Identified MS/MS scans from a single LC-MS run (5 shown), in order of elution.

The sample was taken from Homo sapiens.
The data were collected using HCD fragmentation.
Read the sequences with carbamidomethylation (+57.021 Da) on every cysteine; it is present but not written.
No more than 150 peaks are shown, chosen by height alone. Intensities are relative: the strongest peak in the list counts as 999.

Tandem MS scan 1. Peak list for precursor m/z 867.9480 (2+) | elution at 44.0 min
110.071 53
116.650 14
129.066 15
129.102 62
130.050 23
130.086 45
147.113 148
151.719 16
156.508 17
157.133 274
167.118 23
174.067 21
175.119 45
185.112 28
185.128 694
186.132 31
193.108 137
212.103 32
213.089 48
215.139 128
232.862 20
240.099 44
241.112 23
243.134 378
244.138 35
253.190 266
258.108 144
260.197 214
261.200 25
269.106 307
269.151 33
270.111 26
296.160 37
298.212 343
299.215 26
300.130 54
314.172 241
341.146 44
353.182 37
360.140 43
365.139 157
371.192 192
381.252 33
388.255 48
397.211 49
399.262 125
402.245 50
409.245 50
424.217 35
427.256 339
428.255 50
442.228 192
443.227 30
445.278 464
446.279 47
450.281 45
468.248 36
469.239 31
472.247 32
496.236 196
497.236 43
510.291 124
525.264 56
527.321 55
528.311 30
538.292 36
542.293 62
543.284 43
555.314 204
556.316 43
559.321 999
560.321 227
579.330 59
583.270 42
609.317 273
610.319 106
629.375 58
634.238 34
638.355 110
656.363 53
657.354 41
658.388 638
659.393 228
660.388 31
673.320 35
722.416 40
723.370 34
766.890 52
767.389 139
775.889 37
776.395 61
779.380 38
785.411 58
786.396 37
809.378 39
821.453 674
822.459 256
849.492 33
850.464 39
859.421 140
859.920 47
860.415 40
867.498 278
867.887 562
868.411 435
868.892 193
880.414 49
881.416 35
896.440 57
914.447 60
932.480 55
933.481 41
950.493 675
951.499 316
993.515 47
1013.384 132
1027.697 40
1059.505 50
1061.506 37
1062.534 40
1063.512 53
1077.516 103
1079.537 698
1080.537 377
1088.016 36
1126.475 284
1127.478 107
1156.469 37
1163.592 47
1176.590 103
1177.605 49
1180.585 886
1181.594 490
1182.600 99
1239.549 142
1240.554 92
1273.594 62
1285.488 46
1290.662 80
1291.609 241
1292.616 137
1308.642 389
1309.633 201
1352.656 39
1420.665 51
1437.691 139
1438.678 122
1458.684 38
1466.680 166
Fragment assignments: 147.11 [y1] | 260.20 [y2] | 388.26 [y3] | 445.28 [y4] | 559.32 [y5] | 658.39 [y6] | 821.45 [y7] | 950.49 [y8] | 1079.54 [y9] | 1180.59 [y10] | 1308.64 [y11] | 1437.69 [y12] | 775.89 [y13^2] | 185.13 [b2] | 298.21 [b3] | 427.26 [b4] | 555.31 [b5] | 656.36 [b6] | 785.41 [b7] | 914.45 [b8] | 1077.52 [b9] | 129.10 [y1-H2O] | 130.09 [y1-NH3] | 542.29 [y5-NH3] | 932.48 [y8-H2O] | 1291.61 [y11-NH3] | 1420.67 [y12-NH3] | 766.89 [y13-H2O^2] | 167.12 [b2-H2O] | 409.25 [b4-H2O] | 538.29 [b5-NH3] | 638.36 [b6-H2O] | 767.39 [b7-H2O] | 896.44 [b8-H2O] | 1059.51 [b9-H2O] | 1273.59 [b11-NH3] | 1458.68 [b13-NH3] | 157.13 [a2] | 399.26 [a4] | 527.32 [a5] | 215.14 [LE-CO internal] | 240.10 [EQ-H2O internal] | 243.13 [LE internal] | 258.11 [EQ internal] | 296.16 [ALE-H2O internal] | 300.13 [NGQ internal] | 314.17 [ALE internal] | 353.18 [LEQ-H2O internal] | 360.14 [TEE internal] | 371.19 [LEQ internal] | 442.23 [ALEQ internal] | 186.13 [b2 isotope] | 244.14 [LE internal isotope] | 261.20 [y2 isotope] | 299.22 [b3 isotope] | 428.26 [b4 isotope] | 446.28 [y4 isotope] | 556.32 [b5 isotope] | 560.32 [y5 isotope] | 659.39 [y6 isotope] | 776.40 [y13^2 isotope] | 822.46 [y7 isotope] | 933.48 [y8-H2O isotope] | 951.50 [y8 isotope] | 1080.54 [y9 isotope] | 1181.59 [y10 isotope] | 1182.60 [y10 2nd isotope] | 1292.62 [y11-NH3 isotope]
Assignment: IALEQTEEYVNGQLK - 99%
Mods: none
Bond coverage: 13 of 14
From protein: U6 snRNA-associated Sm-like protein LSm6 (LSM6, P62312)

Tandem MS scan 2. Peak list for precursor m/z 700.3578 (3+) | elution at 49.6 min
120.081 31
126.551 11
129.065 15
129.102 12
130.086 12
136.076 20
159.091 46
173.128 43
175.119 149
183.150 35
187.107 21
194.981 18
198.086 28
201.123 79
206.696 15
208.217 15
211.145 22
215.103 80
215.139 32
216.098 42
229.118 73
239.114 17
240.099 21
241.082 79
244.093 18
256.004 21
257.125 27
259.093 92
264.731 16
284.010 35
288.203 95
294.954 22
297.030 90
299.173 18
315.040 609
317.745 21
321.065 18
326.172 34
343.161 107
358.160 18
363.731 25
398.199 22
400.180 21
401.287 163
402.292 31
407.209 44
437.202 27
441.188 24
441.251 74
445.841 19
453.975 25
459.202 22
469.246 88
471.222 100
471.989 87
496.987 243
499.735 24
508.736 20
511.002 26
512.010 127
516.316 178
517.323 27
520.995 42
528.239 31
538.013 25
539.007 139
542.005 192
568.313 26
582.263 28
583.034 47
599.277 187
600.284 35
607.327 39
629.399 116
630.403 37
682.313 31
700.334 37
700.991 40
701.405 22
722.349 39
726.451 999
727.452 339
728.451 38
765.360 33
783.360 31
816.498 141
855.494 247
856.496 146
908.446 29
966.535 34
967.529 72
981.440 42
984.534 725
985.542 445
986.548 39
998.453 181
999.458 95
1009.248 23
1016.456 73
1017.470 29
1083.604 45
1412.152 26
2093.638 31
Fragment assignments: 175.12 [y1] | 288.20 [y2] | 401.29 [y3] | 516.32 [y4] | 629.40 [y5] | 726.45 [y6] | 363.73 [y6^2] | 855.49 [y7] | 984.53 [y8] | 1083.60 [y9] | 215.10 [b2] | 343.16 [b3] | 471.22 [b4] | 599.28 [b5] | 1016.46 [b9] | 682.31 [b6-H2O] | 783.36 [b7-H2O] | 998.45 [b9-H2O] | 187.11 [a2] | 173.13 [TV-CO internal] | 183.15 [PL-CO internal] | 198.09 [TN-H2O internal] | 201.12 [TV internal] | 211.15 [PL internal] | 216.10 [TN internal] | 229.12 [VE internal] | 241.08 [EE-H2O internal] | 244.09 [DQ internal] | 257.13 [QQ internal] | 259.09 [EE internal] | 326.17 [PLD internal] | 358.16 [VEE internal] | 402.29 [y3 isotope] | 517.32 [y4 isotope] | 600.28 [b5 isotope] | 630.40 [y5 isotope] | 727.45 [y6 isotope] | 728.45 [y6 2nd isotope] | 856.50 [y7 isotope] | 985.54 [y8 isotope] | 986.55 [y8 2nd isotope] | 999.46 [b9-H2O isotope]
Assignment: VDQQQTTNTVEEPLDLIR - 99%
Mods: none
Bond coverage: 13 of 17
From protein: U6 snRNA-associated Sm-like protein LSm3 (LSM3, P62310)

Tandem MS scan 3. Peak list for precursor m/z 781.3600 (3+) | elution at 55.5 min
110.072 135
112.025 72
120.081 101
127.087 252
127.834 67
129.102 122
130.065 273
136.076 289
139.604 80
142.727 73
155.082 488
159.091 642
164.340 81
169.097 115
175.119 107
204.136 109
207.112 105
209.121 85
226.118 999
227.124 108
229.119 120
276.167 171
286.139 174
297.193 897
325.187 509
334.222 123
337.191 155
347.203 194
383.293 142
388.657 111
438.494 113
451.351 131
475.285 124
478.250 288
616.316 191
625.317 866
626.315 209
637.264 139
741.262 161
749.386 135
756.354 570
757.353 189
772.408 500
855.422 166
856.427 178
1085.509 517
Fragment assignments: 175.12 [y1] | 276.17 [y2] | 347.20 [y3] | 478.25 [y4] | 625.32 [y5] | 756.35 [y6] | 855.42 [y7] | 1085.51 [y9] | 169.10 [b2] | 120.08 [F immonium] | 159.09 [W immonium] | 626.32 [y5 isotope] | 757.35 [y6 isotope] | 856.43 [y7 isotope]
Assignment: PATESTQNNQWTEVMFMATR - 90%
Mods: none
Bond coverage: 9 of 19
From protein: Protein PAT1 homolog 1 (PATL1, Q86TB9)

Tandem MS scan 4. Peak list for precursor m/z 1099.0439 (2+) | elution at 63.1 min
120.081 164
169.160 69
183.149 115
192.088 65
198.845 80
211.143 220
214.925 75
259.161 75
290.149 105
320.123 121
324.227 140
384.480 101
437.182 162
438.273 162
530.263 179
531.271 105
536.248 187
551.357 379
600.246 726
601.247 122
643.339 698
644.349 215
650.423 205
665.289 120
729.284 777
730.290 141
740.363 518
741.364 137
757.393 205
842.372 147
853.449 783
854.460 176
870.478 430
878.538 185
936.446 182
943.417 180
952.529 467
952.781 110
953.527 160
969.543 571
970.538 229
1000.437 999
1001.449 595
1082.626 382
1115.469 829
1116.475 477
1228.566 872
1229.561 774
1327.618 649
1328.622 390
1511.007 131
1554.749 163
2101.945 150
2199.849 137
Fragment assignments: 290.15 [y2] | 437.18 [y3] | 600.25 [y4] | 729.28 [y5] | 842.37 [y6] | 943.42 [y7] | 1000.44 [y8] | 1115.47 [y9] | 1228.57 [y10] | 1327.62 [y11] | 1554.75 [y13] | 320.12 [b3] | 530.26 [b5] | 643.34 [b6] | 757.39 [b7] | 870.48 [b8] | 969.54 [b9] | 1082.63 [b10] | 536.25 [y4-CH4SO] | 665.29 [y5-CH4SO] | 936.45 [y8-CH4SO] | 740.36 [b7-NH3] | 853.45 [b8-NH3] | 952.53 [b9-NH3] | 183.15 [PL-CO internal] | 211.14 [PL internal] | 324.23 [PLL internal] | 438.27 [PLLN internal] | 551.36 [PLLNL internal] | 650.42 [PLLNLV internal] | 120.08 [F immonium] | 531.27 [b5 isotope] | 601.25 [y4 isotope] | 730.29 [y5 isotope] | 741.36 [b7-NH3 isotope] | 854.46 [b8-NH3 isotope] | 953.53 [b9-NH3 isotope] | 1001.45 [y8 isotope] | 1116.48 [y9 isotope] | 1229.56 [y10 isotope] | 1328.62 [y11 isotope]
Assignment: GFDPLLNLVLDGTIEYM[Oxidation]RD - 99%
Mods: oxidation on M17
Bond coverage: 14 of 18
From protein: U6 snRNA-associated Sm-like protein LSm7 (LSM7, Q9UK45)

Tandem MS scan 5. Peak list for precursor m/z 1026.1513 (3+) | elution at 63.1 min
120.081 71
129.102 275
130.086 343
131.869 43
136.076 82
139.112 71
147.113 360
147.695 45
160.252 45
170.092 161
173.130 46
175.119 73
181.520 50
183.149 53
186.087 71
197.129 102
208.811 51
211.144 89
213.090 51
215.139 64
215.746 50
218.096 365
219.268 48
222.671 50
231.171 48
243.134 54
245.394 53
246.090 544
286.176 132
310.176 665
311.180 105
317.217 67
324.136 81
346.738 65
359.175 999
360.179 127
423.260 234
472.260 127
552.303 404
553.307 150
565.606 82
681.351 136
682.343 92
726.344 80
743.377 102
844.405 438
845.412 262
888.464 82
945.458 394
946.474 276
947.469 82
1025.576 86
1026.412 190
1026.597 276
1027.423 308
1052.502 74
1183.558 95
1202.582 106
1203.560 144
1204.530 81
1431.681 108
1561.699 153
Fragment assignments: 147.11 [y1] | 310.18 [y2] | 423.26 [y3] | 552.30 [y4] | 681.35 [y5] | 844.41 [y6] | 945.46 [y7] | 246.09 [b2] | 359.18 [b3] | 472.26 [b4] | 743.38 [b7] | 129.10 [y1-H2O] | 130.09 [y1-NH3] | 726.34 [b7-NH3] | 1183.56 [b11-H2O] | 218.10 [a2] | 197.13 [TI-H2O internal] | 215.14 [TI internal] | 243.13 [IE internal] | 136.08 [Y immonium] | 311.18 [y2 isotope] | 360.18 [b3 isotope] | 553.31 [y4 isotope] | 845.41 [y6 isotope]
Assignment: NMILGDVEETVTTIEIDEETYEEIYK - 99%
Mods: none
Bond coverage: 11 of 25
From protein: U6 snRNA-associated Sm-like protein LSm3 (LSM3, P62310)